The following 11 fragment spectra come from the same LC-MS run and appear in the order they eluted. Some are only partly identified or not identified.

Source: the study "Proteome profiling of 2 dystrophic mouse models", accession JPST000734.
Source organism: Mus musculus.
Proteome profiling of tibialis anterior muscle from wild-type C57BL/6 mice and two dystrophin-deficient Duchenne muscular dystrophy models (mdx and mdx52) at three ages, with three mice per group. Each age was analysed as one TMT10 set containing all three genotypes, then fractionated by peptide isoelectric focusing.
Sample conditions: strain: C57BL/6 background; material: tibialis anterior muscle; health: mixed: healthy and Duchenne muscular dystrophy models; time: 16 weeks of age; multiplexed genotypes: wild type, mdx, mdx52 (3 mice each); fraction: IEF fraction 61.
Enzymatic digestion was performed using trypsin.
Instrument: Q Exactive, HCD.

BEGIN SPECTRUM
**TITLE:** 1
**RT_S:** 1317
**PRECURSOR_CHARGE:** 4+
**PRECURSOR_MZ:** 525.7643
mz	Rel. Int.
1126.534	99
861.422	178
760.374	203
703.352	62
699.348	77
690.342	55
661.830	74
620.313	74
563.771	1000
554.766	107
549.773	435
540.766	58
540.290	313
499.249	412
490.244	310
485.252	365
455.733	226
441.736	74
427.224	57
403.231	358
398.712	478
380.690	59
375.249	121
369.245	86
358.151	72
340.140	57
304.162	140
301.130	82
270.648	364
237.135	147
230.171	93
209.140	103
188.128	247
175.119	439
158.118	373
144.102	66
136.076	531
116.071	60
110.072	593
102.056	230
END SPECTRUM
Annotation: 175.119 y1; 304.162 y2; 403.231 y3; 540.290 y4; 270.648 y4 2+; 703.352 y5; 760.374 y6; 380.690 y6 2+; 861.422 y7; 398.712 b5 2+; 427.224 b6 2+; 455.733 b7 2+; 499.249 b8 2+; 1126.534 b9; 563.771 b9 2+; 620.313 b10 2+; 699.348 b12 2+; 490.244 b8-H2O 2+; 554.766 b9-H2O 2+; 661.830 b11-H2O 2+; 690.342 b12-H2O 2+; 209.140 HV-CO internal; 237.135 HV internal; 301.130 YH internal; 358.151 GYH internal; 102.056 immonium E; 110.072 immonium H; 136.076 immonium Y; 230.171 tag ion
Ranking:
1) [TMT6plex]-RPTD[Dehydrated]DGGSEITGYHVER	low, 40%
2) [TMT6plex]-RPTDD[Dehydrated]GGSEITGYHVER	low, 40%
3) [TMT6plex]-RPT[Dehydrated]DDGGSEITGYHVER	very low, 10%
The doubt is over which residue is modified.
From protein: Titin (Ttn, A2ASS6)
Protein's organism: Mus musculus

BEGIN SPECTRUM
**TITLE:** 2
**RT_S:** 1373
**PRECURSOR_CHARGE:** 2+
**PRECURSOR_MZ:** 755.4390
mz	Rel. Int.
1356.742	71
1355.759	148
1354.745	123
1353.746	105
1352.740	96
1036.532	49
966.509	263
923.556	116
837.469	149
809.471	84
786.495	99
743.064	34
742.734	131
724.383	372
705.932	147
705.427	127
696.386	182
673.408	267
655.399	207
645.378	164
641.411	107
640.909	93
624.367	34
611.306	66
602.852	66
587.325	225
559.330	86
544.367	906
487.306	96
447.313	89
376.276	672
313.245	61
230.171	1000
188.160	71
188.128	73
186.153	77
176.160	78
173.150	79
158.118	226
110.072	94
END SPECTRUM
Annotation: 376.276 y1; 447.313 y2; 544.367 y3; 673.408 y4; 786.495 y5; 923.556 y6; 587.325 b2; 724.383 b3; 837.469 b4; 966.509 b5; 655.399 y4-H2O; 559.330 a2; 696.386 a3; 809.471 a4; 110.072 immonium H; 230.171 tag ion
Ranking:
1) [TMT6plex]-EK[Succinyl]HIEPAK[TMT6plex]	high, 90%
Calculated monoisotopic mass: 1508.8604 Da
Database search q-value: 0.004
From protein: Triadin (Trdn, E9Q9K5)
Protein's organism: Mus musculus
Order not shown by the fragments: E1-K2

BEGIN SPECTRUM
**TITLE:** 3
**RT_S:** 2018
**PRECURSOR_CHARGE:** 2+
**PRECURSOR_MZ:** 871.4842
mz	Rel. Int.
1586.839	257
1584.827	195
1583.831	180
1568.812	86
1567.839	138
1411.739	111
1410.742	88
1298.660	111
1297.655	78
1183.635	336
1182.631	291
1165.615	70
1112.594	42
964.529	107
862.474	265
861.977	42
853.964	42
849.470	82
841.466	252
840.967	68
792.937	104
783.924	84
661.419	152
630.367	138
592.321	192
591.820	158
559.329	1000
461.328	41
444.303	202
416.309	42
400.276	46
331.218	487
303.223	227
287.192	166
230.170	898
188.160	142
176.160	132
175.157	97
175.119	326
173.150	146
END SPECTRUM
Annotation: 175.119 y1; 661.419 y3; 964.529 y6; 1182.631 y8; 591.820 y8 2+; 1297.655 y9; 1410.742 y10; 331.218 b1; 444.303 b2; 559.329 b3; 630.367 b4; 783.924 b10 2+; 1165.615 y8-NH3; 303.223 a1; 416.309 a2; 861.977 precursor-H2O 2+; 862.474 precursor-NH3 2+; 230.170 tag ion; 592.321 y8 2+ 13C; 1183.635 y8 13C; 1298.660 y9 13C; 1411.739 y10 13C
Ranking:
1) [TMT6plex]-TLDAFSSEK[TMT6plex]ER at M+1	very high, 99%
Calculated monoisotopic mass: 1739.9460 Da
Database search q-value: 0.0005
From protein: Serine/threonine-protein phosphatase CPPED1 (Cpped1, Q8BFS6)
Protein's organism: Mus musculus
Order not shown by the fragments: S6-E8, K9-E10

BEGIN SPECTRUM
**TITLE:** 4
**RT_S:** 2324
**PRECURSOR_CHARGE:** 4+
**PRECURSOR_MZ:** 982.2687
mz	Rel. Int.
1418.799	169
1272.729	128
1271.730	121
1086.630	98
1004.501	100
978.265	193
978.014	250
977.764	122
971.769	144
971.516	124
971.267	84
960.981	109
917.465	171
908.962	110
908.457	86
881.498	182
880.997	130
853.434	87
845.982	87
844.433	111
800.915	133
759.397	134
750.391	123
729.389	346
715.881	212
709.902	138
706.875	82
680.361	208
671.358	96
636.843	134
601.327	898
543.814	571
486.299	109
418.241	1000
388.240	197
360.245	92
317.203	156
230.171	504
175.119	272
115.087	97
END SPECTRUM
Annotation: 175.119 y1; 418.241 y4; 729.389 y7; 1271.730 y11; 1418.799 y12; 709.902 y12 2+; 880.997 y16 2+; 317.203 b1; 388.240 b2; 486.299 b5 2+; 1086.630 b6; 543.814 b6 2+; 601.327 b7 2+; 636.843 b8 2+; 680.361 b9 2+; 715.881 b10 2+; 759.397 b11 2+; 853.434 b13 2+; 917.465 b14 2+; 960.981 b15 2+; 1004.501 b16 2+; 671.358 b9-H2O 2+; 706.875 b10-H2O 2+; 750.391 b11-H2O 2+; 800.915 b12-H2O 2+; 844.433 b13-H2O 2+; 908.457 b14-H2O 2+; 360.245 a2; 230.171 tag ion; 881.498 y16 2+ 13C; 908.962 b14-H2O 2+ 13C; 1272.729 y11 13C
Ranking:
1) [TMT6plex]-SAPK[TMT6plex]EDDASASTSQSSRAASIFGGAK[TMT6plex]PVDTAAR at M+2	moderate, 70%
2) [TMT6plex]-SAPK[TMT6plex]EDDASASTSQ[Deamidated]SSRAASIFGGAK[TMT6plex]PVDTAAR at M+1	very low, 15%
The 1 Da shift has two readings: isotope or deamidation.
From protein: Eukaryotic translation initiation factor 4B (Eif4b, Q8BGD9)
Protein's organism: Mus musculus

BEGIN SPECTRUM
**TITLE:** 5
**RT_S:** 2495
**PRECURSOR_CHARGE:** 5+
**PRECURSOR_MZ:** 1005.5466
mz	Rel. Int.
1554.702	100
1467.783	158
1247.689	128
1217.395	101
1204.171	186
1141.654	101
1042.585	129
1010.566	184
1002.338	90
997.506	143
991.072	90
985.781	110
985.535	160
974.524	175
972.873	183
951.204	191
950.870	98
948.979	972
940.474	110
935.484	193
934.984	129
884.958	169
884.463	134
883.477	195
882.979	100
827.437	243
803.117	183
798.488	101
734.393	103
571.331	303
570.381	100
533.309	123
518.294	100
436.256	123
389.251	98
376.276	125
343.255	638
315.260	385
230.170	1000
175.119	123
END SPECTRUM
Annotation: 175.119 y1; 389.251 y3; 518.294 y4; 1141.654 y7; 571.331 y7 2+; 1467.783 y10; 734.393 y10 2+; 882.979 y13 2+; 1204.171 y17 2+; 803.117 y17 3+; 1247.689 y18 2+; 1042.585 y24 3+; 343.255 b1; 827.437 b13 2+; 884.463 b14 2+; 948.979 b15 2+; 997.506 b16 2+; 940.474 b15-NH3 2+; 315.260 a1; 436.256 PPLQ internal; 533.309 PPPLQ internal; 230.170 tag ion; 883.477 y13 2+ 13C; 884.958 b14 2+ 13C
Ranking:
1) [TMT6plex]-LPVNSGVEVEREDNEPPPLQVSPTSK[TMT6plex]PTVPNDK[TMT6plex]HEEITR at M+2	high, 90%
Calculated monoisotopic mass: 5020.6714 Da
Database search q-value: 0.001
From protein: Cardiomyopathy-associated protein 5 (Cmya5, Q70KF4)
Protein's organism: Mus musculus
Order not shown by the fragments: P2-D13, P17-V21, P23-K26, P27-V29, P30-D32, K33-E35, I37-T38

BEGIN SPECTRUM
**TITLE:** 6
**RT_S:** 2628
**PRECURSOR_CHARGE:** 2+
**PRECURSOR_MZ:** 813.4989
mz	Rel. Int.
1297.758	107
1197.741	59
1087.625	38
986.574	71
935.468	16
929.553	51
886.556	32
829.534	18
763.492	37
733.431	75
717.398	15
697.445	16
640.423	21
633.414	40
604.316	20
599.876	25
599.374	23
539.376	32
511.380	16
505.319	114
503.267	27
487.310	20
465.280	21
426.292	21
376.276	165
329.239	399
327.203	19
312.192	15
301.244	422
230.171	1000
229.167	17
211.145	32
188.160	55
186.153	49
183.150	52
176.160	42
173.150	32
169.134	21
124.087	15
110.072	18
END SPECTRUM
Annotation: 376.276 y1; 505.319 y2; 733.431 y3; 929.553 y5; 465.280 y5 2+; 986.574 y6; 1087.625 y7; 1297.758 y9; 329.239 b1; 426.292 b2; 539.376 b3; 640.423 b4; 697.445 b5; 487.310 y2-H2O; 301.244 a1; 511.380 a3; 183.150 PL-CO internal; 211.145 PL internal; 312.192 PLT internal; 230.171 tag ion
Ranking:
1) [TMT6plex]-VPLTGPVK[Succinyl]EK[TMT6plex]	high, 90%
Calculated monoisotopic mass: 1624.9806 Da
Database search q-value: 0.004
From protein: Sarcoplasmic/endoplasmic reticulum calcium ATPase 1 (Atp2a1, Q8R429)
Protein's organism: Mus musculus
Order not shown by the fragments: P6-V7

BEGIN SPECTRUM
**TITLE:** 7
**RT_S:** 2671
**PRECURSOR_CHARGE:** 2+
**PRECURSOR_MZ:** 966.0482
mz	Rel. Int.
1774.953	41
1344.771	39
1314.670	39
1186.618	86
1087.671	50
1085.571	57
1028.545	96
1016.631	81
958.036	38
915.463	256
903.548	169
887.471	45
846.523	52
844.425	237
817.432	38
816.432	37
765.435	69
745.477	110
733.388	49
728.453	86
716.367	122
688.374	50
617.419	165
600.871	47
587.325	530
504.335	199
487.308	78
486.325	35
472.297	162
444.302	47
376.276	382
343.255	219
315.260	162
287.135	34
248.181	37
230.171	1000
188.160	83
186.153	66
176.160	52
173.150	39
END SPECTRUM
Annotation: 376.276 y1; 504.335 y2; 617.419 y3; 745.477 y4; 846.523 y5; 903.548 y6; 1016.631 y7; 1087.671 y8; 1344.771 y10; 343.255 b1; 472.297 b2; 587.325 b3; 716.367 b4; 844.425 b5; 915.463 b6; 1028.545 b7; 1085.571 b8; 1186.618 b9; 1314.670 b10; 486.325 y2-H2O; 487.308 y2-NH3; 728.453 y4-NH3; 315.260 a1; 444.302 a2; 688.374 a4; 816.432 a5; 887.471 a6; 287.135 GTQ internal; 230.171 tag ion; 817.432 a5 13C
Ranking:
1) [TMT6plex]-IEDEQAIGTQLQK[TMT6plex]	moderate, 75%

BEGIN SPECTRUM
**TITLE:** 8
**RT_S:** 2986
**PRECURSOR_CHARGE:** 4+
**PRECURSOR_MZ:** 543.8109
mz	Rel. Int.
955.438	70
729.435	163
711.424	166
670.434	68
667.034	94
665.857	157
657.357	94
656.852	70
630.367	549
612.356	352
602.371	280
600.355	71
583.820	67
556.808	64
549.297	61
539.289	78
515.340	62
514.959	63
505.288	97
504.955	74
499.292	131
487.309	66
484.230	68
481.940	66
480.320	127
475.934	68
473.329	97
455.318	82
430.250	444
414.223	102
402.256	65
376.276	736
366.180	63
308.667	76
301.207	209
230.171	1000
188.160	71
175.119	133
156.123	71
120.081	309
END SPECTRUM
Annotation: 376.276 y1; 602.371 y3; 480.320 y4 2+; 556.808 y5 2+; 665.857 y7 2+; 481.940 y8 3+; 514.959 y9 3+; 301.207 b1; 430.250 b2; 630.367 b4; 729.435 b5; 487.309 y2-H2O; 656.852 y7-H2O 2+; 612.356 b4-H2O; 711.424 b5-H2O; 402.256 a2; 515.340 a3; 455.318 K[TMT6plex]P internal; 120.081 immonium F; 230.171 tag ion; 657.357 y7-H2O 2+ 13C
Ranking:
1) [TMT6plex]-AELSVIFADK[TMT6plex]PEK[TMT6plex] plus a calcium ion in place of two protons (+37.947 Da), site not determined	high, 90%
From protein: Long-chain-fatty-acid--CoA ligase 1 (Acsl1, P41216)
Protein's organism: Mus musculus

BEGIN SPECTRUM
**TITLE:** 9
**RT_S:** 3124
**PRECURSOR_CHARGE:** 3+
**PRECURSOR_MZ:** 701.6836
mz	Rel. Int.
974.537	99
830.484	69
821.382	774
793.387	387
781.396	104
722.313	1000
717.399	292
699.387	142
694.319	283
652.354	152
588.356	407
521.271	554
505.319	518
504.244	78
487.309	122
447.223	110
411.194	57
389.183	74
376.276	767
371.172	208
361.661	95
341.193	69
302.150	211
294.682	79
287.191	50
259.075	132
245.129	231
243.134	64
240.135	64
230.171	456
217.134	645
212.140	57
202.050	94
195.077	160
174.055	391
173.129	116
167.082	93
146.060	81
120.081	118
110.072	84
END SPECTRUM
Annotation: 376.276 y1; 505.319 y2; 652.354 y3; 781.396 y4; 287.191 b1; 447.223 b2; 504.244 b3; 722.313 b4; 821.382 b5; 487.309 y2-H2O; 588.356 y3-CH4SO; 717.399 y4-CH4SO; 830.484 y5-CH4SO; 974.537 y7-CH4SO; 694.319 a4; 793.387 a5; 302.150 PFG internal; 389.183 PFGS internal; 120.081 immonium F; 230.171 tag ion
Ranking:
1) [TMT6plex]-GC[Carbamidomethyl]GW[Dioxidation]VPFGSLEM[Oxidation]EK[TMT6plex]	high, 90%
Calculated monoisotopic mass: 2102.0218 Da
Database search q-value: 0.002
From protein: Nebulin (Neb, A0A571BF58)
Protein's organism: Mus musculus
Order not shown by the fragments: P6-L10

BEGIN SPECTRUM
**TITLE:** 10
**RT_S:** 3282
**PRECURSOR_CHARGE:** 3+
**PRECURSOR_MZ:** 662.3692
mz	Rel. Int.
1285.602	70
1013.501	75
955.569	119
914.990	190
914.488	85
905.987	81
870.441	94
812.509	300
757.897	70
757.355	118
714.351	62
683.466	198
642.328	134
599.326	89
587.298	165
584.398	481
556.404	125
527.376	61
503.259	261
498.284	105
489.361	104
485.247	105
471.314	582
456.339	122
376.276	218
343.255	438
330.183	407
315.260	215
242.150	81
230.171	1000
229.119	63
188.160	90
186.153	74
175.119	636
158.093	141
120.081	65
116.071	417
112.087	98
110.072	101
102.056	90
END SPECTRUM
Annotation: 175.119 y1; 503.259 y4; 330.183 y5 2+; 587.298 y9 2+; 757.897 y12 2+; 343.255 b1; 471.314 b2; 584.398 b3; 683.466 b4; 812.509 b5; 955.569 b6; 905.987 b13 2+; 158.093 y1-NH3; 485.247 y4-H2O; 642.328 y5-NH3; 757.355 y6-NH3; 870.441 y7-NH3; 1013.501 y8-NH3; 1285.602 y10-NH3; 315.260 a1; 556.404 a3; 229.119 VE internal; 242.150 QL internal; 102.056 immonium E; 112.087 immonium R-NH3; 230.171 tag ion
Ranking:
1) [TMT6plex]-IQLVEE[Methyl]E[Methyl]LDRAQER	high, 90%
Calculated monoisotopic mass: 1984.0792 Da
Order not shown by the fragments: E7-D9, A11-E13

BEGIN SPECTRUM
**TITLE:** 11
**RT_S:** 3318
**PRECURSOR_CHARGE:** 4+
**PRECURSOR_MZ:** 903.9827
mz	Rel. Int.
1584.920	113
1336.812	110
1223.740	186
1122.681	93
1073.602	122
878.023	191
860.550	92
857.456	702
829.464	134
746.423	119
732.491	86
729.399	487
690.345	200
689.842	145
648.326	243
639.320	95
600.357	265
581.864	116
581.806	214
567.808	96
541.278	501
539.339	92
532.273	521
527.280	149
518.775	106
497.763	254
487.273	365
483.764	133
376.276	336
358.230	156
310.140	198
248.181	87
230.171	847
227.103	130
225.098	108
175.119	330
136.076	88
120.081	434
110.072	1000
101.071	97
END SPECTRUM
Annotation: 175.119 y1; 732.491 y4; 860.550 y5; 1122.681 y7; 1223.740 y8; 1336.812 y9; 1584.920 y11; 878.023 y13 2+; 358.230 b1; 487.273 b2; 600.357 b3; 729.399 b4; 857.456 b5; 497.763 b6 2+; 541.278 b7 2+; 648.326 b9 2+; 532.273 b7-H2O 2+; 581.806 b8-H2O 2+; 639.320 b9-H2O 2+; 689.842 b10-H2O 2+; 829.464 a5; 225.098 HS internal; 101.071 immonium Q; 110.072 immonium H; 120.081 immonium F; 136.076 immonium Y; 230.171 tag ion; 690.345 b10-H2O 2+ 13C
Ranking:
1) [TMT6plex]-QELEQHSVDTASTSDAVTFITYVQSLK[TMT6plex]R at M+1	very high, 99%
Calculated monoisotopic mass: 3610.8885 Da
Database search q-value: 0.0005
From protein: Cytoplasmic dynein 1 heavy chain 1 (Dync1h1, Q9JHU4)
Protein's organism: Mus musculus
Order not shown by the fragments: V8-D9, T10-D15, A16-V17, T18-F19, Y22-V23, S25-K27